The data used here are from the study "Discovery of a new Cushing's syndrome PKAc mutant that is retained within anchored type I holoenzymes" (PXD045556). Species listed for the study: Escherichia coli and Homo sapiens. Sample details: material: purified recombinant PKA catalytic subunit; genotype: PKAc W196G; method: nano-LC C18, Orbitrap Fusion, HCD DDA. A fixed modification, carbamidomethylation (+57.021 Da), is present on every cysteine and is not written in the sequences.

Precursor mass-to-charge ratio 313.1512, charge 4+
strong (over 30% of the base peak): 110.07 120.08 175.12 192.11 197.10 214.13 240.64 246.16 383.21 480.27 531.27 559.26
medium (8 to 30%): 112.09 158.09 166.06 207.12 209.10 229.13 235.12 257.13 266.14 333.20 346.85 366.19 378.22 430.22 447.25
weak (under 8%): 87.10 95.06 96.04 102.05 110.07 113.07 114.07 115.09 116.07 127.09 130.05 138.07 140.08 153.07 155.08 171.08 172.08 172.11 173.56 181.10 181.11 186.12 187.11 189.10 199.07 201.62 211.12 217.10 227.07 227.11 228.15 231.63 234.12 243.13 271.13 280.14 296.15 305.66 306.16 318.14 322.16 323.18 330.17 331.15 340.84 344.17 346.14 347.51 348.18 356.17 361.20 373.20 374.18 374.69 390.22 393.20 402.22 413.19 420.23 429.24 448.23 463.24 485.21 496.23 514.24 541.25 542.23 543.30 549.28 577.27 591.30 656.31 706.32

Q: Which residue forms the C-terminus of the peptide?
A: Residue: arginine (R).

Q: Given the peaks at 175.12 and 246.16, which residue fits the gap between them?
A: Between the peaks lies a gap of 71.04, matching alanine (A), for which the residue mass is 71.04.

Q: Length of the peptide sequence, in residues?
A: It has 10 residues.

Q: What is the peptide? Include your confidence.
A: IGRFS[+79.9663]EPHAR
Confidence in the match: 99%
Could also be: -

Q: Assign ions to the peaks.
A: 175.12 -> y1 | 246.16 -> y2 | 383.21 -> y3 | 192.11 -> y3++ | 480.27 -> y4 | 240.64 -> y4++ | 158.09 -> y1-NH3 | 228.15 -> y2-H2O | 229.13 -> y2-NH3 | 366.19 -> y3-NH3 | 463.24 -> y4-NH3 | 591.30 -> y5-H2O | 296.15 -> y5-H2O++ | 543.30 -> b5-H3PO4 | 181.11 -> internal-HA-CO | 207.12 -> internal-PH-CO | 209.10 -> internal-HA | 214.13 -> internal-GR | 235.12 -> internal-PH | 306.16 -> internal-PHA | 361.20 -> internal-GRF | 102.05 -> E immonium | 110.07 -> H immonium | 112.09 -> R-NH3 immonium | 120.08 -> F immonium

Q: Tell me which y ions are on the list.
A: y1, y2, y3 and y4.

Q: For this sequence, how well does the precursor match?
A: Using the theoretical m/z of 313.1514, one obtains an error of -0.6 ppm.

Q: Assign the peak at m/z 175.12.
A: The peak at m/z 175.12 is the ion y1, which here means the last residue (R), charge 1+.